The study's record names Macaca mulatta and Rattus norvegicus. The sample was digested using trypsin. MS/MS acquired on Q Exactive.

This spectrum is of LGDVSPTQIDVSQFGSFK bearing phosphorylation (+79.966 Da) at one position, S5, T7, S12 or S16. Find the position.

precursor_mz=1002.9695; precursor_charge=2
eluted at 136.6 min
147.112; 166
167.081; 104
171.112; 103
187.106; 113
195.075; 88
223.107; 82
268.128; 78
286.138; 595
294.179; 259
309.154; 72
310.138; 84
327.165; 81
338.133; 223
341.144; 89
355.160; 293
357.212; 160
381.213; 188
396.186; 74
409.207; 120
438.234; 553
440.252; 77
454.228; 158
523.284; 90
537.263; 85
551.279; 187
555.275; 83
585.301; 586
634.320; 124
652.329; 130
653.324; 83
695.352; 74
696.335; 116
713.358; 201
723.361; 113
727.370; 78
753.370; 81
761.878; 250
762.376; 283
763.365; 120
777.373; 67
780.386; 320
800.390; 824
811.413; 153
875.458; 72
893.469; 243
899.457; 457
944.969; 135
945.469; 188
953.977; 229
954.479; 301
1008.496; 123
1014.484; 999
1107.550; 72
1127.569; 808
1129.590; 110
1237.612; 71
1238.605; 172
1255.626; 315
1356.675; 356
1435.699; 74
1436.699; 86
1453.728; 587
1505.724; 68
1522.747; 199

The ion evidence from y13 2+ at 727.370, y12 at 1356.675 and y13 at 1453.728 matches a modified S5 and not a modification on T7. Placement on S5 fits y7 at 800.390, y9 at 1014.484 and y10 at 1127.569; placement on S12 does not. The evidence from y7 at 800.390, y9 at 1014.484 and y10 at 1127.569 fits S5 and not S16. The peptide is LGDVS(ph)PTQIDVSQFGSFK, with the modification on S5.

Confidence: 0.99
Peak identities:
147.112: y1
294.179: y2
381.213: y3
438.234: y4
585.301: y5
713.358: y6
800.390: y7
899.457: y8
1014.484: y9
1127.569: y10
1255.626: y11
1356.675: y12
1453.728: y13
727.370: y13 2+
171.112: b2
286.138: b3
695.352: y6-H2O
696.335: y6-NH3
1237.612: y11-H2O
1238.605: y11-NH3
1436.699: y13-NH3
1522.747: y14-H3PO4
761.878: y14-H3PO4 2+
811.413: y15-H3PO4 2+
268.128: b3-H2O
454.228: b5-H3PO4
551.279: b6-H3PO4
652.329: b7-H3PO4
780.386: b8-H3PO4
893.469: b9-H3PO4
1008.496: b10-H3PO4
953.977: prec-H3PO4 2+
187.106: int. VS
309.154: int. PTQ-H2O
327.165: int. PTQ
555.275: int. PTQID
762.376: y14-H3PO4 2+ M+1
954.479: prec-H3PO4 2+ M+1